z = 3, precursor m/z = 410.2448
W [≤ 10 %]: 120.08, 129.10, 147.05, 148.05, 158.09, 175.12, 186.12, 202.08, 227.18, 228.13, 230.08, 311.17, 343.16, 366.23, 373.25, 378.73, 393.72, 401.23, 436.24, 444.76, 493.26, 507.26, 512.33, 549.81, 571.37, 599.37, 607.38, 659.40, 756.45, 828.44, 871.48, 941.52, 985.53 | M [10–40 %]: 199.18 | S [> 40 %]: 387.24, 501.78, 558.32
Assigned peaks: y1 (175.12), y3 (373.25), y6^2 (387.24), y7^2 (444.76), y8^2 (501.78), y9^2 (558.32), b2 (227.18), y1-17 (158.09), y4-17 (512.33), y5-17 (659.40), y6-17 (756.45), y6-17^2 (378.73), y7-17 (871.48), y7-17^2 (436.24), y8-17 (985.53), y8-17^2 (493.26), y9-17^2 (549.81), a2 (199.18), int ND-28 (202.08), int LN (228.13), int ND (230.08), int LND (343.16), int PFR (401.23), int PFRVV (599.37), immonium F (120.08)
Peptide matches:
1) LLNDPFRVVR | high
Mods: none; Elemental formula: C56H93N17O14; Precursor mass error: +3.1 ppm; Intensity explained: 93%; Protein's organism: Akkermansia muciniphila; Measured neutral mass: 1227.713 Da

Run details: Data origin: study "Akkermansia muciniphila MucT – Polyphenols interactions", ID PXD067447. Taxon: Akkermansia muciniphila ATCC BAA-835. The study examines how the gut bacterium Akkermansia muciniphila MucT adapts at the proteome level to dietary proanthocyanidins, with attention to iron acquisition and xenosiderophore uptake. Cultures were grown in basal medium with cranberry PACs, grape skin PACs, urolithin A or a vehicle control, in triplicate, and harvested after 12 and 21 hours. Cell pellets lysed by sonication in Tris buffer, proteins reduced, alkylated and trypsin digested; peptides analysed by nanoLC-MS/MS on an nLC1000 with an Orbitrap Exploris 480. Protease: trypsin. The instrument in this experiment was Orbitrap Exploris 480; ions were fragmented by HCD.